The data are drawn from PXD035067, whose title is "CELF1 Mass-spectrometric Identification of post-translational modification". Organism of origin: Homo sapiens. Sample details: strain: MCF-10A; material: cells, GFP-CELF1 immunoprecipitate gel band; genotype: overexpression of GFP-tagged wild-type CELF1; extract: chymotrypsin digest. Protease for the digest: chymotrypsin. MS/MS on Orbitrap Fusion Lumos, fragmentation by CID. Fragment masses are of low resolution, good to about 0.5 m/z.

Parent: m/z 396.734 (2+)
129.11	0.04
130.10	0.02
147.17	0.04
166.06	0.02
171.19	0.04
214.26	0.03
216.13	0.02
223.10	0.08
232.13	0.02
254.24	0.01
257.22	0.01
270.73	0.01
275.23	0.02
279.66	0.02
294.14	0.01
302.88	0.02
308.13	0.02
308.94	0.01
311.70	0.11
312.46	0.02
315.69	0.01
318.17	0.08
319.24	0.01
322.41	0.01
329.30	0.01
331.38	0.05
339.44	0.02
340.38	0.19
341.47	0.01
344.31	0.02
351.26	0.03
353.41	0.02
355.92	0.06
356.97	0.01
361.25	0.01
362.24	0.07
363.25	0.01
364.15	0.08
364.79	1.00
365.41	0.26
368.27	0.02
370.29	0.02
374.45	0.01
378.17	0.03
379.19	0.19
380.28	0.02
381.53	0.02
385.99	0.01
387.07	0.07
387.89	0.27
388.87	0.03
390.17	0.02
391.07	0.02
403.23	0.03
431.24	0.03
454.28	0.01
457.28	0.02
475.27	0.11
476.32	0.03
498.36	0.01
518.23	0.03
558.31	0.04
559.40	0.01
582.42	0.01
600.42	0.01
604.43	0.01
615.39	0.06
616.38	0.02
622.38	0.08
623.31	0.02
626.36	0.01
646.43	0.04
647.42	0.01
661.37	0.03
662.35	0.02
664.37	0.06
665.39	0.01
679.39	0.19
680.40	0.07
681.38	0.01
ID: IGM(ox)ISKK
Reliability: 99%
Other possibilities: none found
Modified residues: oxidation on M3
Theoretical neutral mass: 791.4575 Da
Explained intensity: 36%
Backbone bonds with an ion: 6 of 6
Protein match: CUGBP Elav-like family member 1 (CELF1, Q92879)
Location: 112-118
Taxon: Homo sapiens
Neutral mass: 791.453 Da
Order taken from the database: none
Ion assignments:
  129.11 y1-H2O
  147.17 y1
  171.19 b2
  311.70 y5++
  318.17 b3
  340.38 y6++
  362.24 y3
  363.25 y3 isotope
  387.89 p-H2O++
  403.23 a4
  431.24 b4
  475.27 y4
  476.32 y4 isotope
  518.23 b5
  622.38 y5
  623.31 y5 isotope
  646.43 b6
  647.42 b6 isotope
  661.37 y6-H2O
  679.39 y6
  680.40 y6 isotope